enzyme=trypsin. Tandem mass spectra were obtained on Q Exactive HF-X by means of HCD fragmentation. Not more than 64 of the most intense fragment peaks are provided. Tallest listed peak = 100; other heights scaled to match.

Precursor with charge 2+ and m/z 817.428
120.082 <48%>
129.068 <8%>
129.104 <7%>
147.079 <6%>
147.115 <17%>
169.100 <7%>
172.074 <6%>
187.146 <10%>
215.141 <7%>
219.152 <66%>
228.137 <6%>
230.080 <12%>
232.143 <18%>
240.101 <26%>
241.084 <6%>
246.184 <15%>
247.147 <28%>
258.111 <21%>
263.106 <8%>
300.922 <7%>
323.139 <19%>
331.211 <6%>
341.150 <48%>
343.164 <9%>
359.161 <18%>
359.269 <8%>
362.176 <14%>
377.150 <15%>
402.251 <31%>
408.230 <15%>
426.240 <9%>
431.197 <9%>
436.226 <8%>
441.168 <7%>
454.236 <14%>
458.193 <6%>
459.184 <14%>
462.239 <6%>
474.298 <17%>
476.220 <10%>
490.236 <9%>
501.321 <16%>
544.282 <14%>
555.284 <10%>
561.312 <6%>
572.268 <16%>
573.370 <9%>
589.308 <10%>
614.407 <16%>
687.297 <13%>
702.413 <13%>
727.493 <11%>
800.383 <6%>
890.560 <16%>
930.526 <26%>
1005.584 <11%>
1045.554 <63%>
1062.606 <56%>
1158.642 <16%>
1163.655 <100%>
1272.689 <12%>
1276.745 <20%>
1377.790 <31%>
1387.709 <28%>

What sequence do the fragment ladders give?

Neutral precursor mass: 1632.841 Da, from m/z 817.428 at charge 2+.

The y series goes from the C-terminus, and its starting value is water plus a proton (19.018):
y1 147.115: +128.097 = K
y2 246.184: +99.069 = V
y3 359.269: +113.085 = L/I
y4 474.298: +115.029 = D
y5 573.370: +99.072 = V
y6 702.413: +129.043 = E
y8 930.526: +228.113 = a mass that would fit D + L/I, or E + V, or M + P
y9 1045.554: +115.028 = D
y10 1158.642: +113.088 = L/I
y11 1272.689: +114.047 = N
y12 1387.709: +115.020 = D
Delta mass, final y ion to intact peptide (MH+): 246.14 = a mass that would fit F + V

b ladder from the N-terminus, baseline proton = 1.007:
b2 247.147: +246.140 = a mass that would fit F + V
b3 362.176: +115.029 = D
b4 476.220: +114.044 = N
b5 589.308: +113.088 = L/I

Combined: (246.140 Da)DNLD(228.113 Da)EVDLVK. These steps give only the mass of each gap. I and L are not distinguished.

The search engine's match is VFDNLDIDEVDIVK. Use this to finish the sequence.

Gap 246.140 -> VF (246.137)
Gap 228.113 -> ID (228.111)
The whole peptide comes to 1632.825 Da, against 1632.841 measured.

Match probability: 99%
Fragment matches:
- y1 +K, 147.115
- y2 +V, 246.184
- y3 +I, 359.269
- y4 +D, 474.298
- y5 +V, 573.370
- y6 +E, 702.413
- y8 +ID, 930.526
- y9 +D, 1045.554
- y10 +L, 1158.642
- y11 +N, 1272.689
- y12 +D, 1387.709
- b2 +VF, 247.147
- b3 +D, 362.176
- b4 +N, 476.220
- b5 +L, 589.308
- y1-H2O, 129.104
- a2, 219.152
- a5, 561.312
- int(DNL), 343.164
- int(FDN), 377.150
- int(DNLD), 458.193
- int(FDNL), 490.236
- imm(F), 120.082
Another precursor seems to contribute: EQTITGDYLLVAVGR [z=2] - y2 232.143, b2 258.111, y3 331.211, b3 359.161, y4 402.251, y5 501.321, y6 614.407, y7 727.493, y8 890.560, y9 1005.584, y10 1062.606, y11 1163.655, y12 1276.745, y13 1377.790